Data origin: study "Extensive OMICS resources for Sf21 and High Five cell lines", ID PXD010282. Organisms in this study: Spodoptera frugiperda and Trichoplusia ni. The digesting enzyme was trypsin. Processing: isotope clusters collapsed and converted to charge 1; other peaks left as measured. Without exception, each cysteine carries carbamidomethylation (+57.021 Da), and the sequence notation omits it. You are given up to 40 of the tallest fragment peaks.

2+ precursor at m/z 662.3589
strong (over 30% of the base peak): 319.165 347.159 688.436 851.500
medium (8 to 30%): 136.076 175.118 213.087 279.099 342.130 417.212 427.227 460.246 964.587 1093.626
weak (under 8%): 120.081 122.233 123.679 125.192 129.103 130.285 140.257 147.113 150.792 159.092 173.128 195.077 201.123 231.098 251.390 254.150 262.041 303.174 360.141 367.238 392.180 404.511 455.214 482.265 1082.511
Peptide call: ETEIYSTVLLR 99%
Elemental formula: C59H98N14O20
Calculated mass: 1322.7082 Da
Measured neutral mass: 1322.703 Da
Stretches of unproven order: E1-T2, S6-L10
Assigned peaks: {"136.076": "immonium Y", "173.128": "internal-TV-CO", "175.118": "y1+", "201.123": "internal-TV", "213.087": "b2-H2O+", "231.098": "b2+", "342.130": "b3-H2O+", "360.141": "b3+", "455.214": "b4-H2O+", "688.436": "y6+", "851.500": "y7+", "964.587": "y8+", "1093.626": "y9+"}